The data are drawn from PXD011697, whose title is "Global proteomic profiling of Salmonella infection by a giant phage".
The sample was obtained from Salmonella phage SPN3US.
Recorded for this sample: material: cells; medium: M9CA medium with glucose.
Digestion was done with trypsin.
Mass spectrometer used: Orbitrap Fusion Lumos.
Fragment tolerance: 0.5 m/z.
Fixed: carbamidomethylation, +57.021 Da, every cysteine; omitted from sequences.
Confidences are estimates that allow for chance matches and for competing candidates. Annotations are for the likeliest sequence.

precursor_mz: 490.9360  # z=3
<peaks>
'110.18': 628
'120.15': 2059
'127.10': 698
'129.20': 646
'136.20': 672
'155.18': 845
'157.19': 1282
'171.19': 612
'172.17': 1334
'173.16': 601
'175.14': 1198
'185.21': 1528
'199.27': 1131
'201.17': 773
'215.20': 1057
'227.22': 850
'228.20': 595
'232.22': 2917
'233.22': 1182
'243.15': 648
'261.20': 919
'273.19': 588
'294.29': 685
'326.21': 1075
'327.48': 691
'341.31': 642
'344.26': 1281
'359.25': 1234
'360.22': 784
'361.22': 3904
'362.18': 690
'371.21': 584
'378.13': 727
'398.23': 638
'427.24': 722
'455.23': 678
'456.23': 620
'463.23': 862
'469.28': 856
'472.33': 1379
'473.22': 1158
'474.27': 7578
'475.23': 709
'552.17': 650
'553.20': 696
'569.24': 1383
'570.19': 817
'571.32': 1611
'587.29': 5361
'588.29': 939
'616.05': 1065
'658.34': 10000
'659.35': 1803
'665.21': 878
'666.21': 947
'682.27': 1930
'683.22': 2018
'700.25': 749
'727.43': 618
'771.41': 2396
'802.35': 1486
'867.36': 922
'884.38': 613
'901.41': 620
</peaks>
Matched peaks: 175.14 y1 +R | 232.22 y2 +G | 361.22 y3 +E | 474.27 y4 +L | 658.34 y6 +AL | 771.41 y7 +L | 571.32 y10^2+ +E(me)NL | 172.17 b2 +GN | 273.19 b3 +T | 700.25 b7 | 884.38 b9 +LA | 455.23 b5-H2O | 569.24 b6-H2O | 398.23 b8-H2O^2+ | 587.29 b6 or y5 | 362.18 y3 iso1 | 475.23 y4 iso1 | 659.35 y6 iso1
Top hit: GNTGE(me)NLLALLEGR
Match probability: 90%
Modified residues: methylation on E5; Error: +1.6 ppm; Explained intensity: 50%; Cleavages seen: 10 of 13; Measured neutral mass: 1469.786 Da